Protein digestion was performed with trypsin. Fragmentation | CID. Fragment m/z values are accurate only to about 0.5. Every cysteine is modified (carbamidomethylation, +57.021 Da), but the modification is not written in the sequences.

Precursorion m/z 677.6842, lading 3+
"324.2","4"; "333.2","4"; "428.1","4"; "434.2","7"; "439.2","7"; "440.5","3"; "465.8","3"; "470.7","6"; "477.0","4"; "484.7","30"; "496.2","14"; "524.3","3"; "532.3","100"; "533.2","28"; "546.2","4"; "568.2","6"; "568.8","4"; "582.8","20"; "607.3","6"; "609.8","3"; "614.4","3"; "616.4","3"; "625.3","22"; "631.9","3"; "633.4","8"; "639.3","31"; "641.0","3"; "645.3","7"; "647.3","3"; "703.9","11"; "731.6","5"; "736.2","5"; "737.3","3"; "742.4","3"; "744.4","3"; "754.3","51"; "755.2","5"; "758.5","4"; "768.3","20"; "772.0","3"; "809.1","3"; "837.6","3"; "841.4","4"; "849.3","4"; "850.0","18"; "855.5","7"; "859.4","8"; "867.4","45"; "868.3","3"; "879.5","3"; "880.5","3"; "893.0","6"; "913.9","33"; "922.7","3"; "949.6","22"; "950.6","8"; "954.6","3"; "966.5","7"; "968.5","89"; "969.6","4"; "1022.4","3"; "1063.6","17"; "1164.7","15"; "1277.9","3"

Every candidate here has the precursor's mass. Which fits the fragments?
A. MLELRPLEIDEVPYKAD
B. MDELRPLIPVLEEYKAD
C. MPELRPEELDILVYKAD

B, peptide MDELRPLIPVLEEYKAD. Counting the matched b and y ions gives 7 for A, 28 for B and 8 for C.

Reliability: 99%
Fragment annotation:
ion	m/z
y3	333.2
y4	496.2
y5	625.3
y6	754.3
y7	867.4
y7++	434.2
y8	966.5
y9	1063.6
y9++	532.3
y13++	772.0
y15++	893.0
b5	645.3
b6	742.4
b7	855.5
b8	968.5
b8++	484.7
b10	1164.7
b10++	582.8
b11	1277.9
b11++	639.3
b12++	703.9
b13++	768.3
b14++	850.0
b15++	913.9
b16++	949.6
y5-H2O	607.3
y6 iso1	755.2
y7 iso1	868.3
b8 iso1	969.6